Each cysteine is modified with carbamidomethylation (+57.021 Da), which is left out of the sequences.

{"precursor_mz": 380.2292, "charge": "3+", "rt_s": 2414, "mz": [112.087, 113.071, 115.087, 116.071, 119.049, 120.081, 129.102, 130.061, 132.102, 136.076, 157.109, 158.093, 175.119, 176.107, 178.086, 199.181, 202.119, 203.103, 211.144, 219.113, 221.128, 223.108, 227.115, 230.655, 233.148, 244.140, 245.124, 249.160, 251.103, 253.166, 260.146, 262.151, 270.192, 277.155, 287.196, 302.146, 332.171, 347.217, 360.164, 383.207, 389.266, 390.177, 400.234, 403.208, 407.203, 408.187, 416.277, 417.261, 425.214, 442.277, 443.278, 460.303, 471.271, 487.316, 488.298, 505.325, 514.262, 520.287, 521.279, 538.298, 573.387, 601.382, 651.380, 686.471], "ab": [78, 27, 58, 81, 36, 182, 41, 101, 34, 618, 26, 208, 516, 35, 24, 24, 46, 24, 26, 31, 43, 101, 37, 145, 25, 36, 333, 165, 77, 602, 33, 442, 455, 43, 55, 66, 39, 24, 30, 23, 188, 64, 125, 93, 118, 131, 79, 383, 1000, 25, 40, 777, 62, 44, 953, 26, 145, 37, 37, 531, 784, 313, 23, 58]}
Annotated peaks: [(175.12, "y1 +R"), (262.15, "y2 +S"), (425.21, "y3 +Y"), (538.30, "y4 +L"), (651.38, "y5 +I"), (270.19, "b2 +LR"), (417.26, "b3 +F"), (488.30, "b4 +A"), (601.38, "b5 +I"), (157.11, "y1-H2O"), (158.09, "y1-NH3"), (244.14, "y2-H2O"), (245.12, "y2-NH3"), (407.20, "y3-H2O"), (408.19, "y3-NH3"), (520.29, "y4-H2O"), (253.17, "b2-NH3"), (400.23, "b3-NH3"), (471.27, "b4-NH3"), (389.27, "a3"), (460.30, "a4"), (573.39, "a5"), (219.11, "internal-FA"), (223.11, "internal-YS-CO"), (249.16, "internal-LY-CO"), (251.10, "internal-YS"), (277.16, "internal-LY"), (112.09, "imm. R-NH3"), (120.08, "imm. F"), (136.08, "imm. Y")]
What it could be:
1) LRFAILYSR	very high, 99%
Mods: none
Molecular formula: C54H87N15O12
Explained intensity: 85%

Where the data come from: Sample conditions: run type: standard. Fragmentation technique: HCD. Source: synthetic peptides.